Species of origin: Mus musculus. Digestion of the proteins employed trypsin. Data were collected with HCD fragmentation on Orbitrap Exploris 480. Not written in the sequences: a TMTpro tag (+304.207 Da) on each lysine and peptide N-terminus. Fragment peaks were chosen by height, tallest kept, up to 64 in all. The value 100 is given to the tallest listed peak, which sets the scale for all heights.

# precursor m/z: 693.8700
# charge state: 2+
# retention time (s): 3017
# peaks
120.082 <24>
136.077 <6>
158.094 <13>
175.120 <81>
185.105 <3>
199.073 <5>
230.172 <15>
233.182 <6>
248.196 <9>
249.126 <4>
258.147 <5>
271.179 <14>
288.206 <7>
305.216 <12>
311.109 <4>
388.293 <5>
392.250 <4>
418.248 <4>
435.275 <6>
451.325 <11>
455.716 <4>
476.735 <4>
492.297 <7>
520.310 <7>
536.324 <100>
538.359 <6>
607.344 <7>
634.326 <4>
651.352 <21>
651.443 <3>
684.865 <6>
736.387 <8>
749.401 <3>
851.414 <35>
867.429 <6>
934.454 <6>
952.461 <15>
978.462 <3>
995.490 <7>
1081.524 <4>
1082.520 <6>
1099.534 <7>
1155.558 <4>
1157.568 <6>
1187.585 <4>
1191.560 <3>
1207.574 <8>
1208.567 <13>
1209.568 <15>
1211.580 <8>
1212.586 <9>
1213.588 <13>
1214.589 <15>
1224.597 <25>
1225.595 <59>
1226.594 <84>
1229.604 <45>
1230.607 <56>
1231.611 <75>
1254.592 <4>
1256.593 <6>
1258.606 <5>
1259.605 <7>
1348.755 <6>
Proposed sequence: SQSEDTFLR 99%
PTMs: only the fixed ones; Chemical formula: C53[13C]7H96N14[15N]2O21; Intensity explained: 41%; Observed mass: 1385.725 Da; Order not fixed by the main ion series: none
Annotation: 120.082 [imm(F)], 158.094 [y1-NH3], 175.120 [y1], 249.126 [internal TF], 271.179 [y2-NH3], 288.206 [y2], 305.216 [intact tag], 392.250 [b1], 418.248 [y3-NH3], 435.275 [y3], 520.310 [b2], 536.324 [y4], 607.344 [b3], 634.326 [y5-NH3], 651.352 [y5], 684.865 [p-H2O++], 736.387 [b4], 851.414 [b5], 867.429 [y7], 934.454 [b6-H2O], 952.461 [b6], 978.462 [y8-NH3], 995.490 [y8], 1081.524 [b7-H2O], 1099.534 [b7]